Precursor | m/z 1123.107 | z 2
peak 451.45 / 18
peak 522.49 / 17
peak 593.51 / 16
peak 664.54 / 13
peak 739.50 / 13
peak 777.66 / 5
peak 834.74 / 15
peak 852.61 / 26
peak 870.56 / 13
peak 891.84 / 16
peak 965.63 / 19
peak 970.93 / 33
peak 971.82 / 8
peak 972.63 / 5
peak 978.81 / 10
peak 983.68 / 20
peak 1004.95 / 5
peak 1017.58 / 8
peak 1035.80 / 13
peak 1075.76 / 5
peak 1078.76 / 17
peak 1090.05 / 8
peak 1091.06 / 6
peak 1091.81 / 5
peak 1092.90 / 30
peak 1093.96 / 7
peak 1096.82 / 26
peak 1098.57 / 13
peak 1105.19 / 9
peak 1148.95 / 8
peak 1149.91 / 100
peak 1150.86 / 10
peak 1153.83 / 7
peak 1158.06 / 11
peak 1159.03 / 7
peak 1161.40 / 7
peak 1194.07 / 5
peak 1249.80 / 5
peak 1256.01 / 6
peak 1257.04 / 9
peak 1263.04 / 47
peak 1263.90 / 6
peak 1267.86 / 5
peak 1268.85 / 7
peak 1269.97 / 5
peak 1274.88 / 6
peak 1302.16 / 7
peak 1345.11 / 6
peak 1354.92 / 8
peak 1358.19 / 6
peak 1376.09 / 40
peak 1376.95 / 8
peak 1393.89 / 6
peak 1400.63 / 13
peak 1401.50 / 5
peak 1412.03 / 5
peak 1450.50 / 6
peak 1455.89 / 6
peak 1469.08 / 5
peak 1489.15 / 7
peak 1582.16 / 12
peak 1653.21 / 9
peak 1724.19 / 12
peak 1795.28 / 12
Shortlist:
* SYDYDLIIIGGGSGGLAAAK(tmtpro) (0.99)
Modified residues: a TMTpro tag on K20
Formula: C95[13C]7H162N22[15N]2O32
Backbone bonds with an ion: 14 of 19
Taxon: Homo sapiens
Measured neutral mass: 2244.199 Da
Peak assignments: 451.45 y1, 522.49 y2, 593.51 y3, 664.54 y4, 739.50 b6-H2O, 777.66 y5, 834.74 y6, 852.61 b7-H2O, 870.56 b7, 891.84 y7, 965.63 b8-H2O, 978.81 y8, 983.68 b8, 1035.80 y9, 1075.76 y10-NH3, 1078.76 b9-H2O, 1092.90 y10, 1093.96 y10 isotope, 1096.82 b9, 1149.91 y11, 1150.86 y11 isotope, 1153.83 b10, 1249.80 b12-H2O, 1263.04 y12, 1263.90 y12 isotope, 1267.86 b12, 1354.92 b13, 1358.19 y13-H2O, 1376.09 y13, 1376.95 y13 isotope, 1393.89 b14-H2O, 1412.03 b14, 1469.08 b15, 1489.15 y14, 1582.16 b16, 1653.21 b17, 1724.19 b18, 1795.28 b19

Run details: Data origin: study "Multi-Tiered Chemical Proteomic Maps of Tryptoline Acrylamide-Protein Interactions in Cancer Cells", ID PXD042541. The sample was taken from Homo sapiens. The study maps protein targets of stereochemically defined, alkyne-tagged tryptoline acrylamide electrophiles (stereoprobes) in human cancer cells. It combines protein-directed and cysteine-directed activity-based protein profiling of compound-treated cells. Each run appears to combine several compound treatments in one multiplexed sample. The sample: strain: Ramos; material: cells. Protein digestion was performed with trypsin. Fragmentation type: CID. MS2 resolution: low (0.5 m/z tolerance).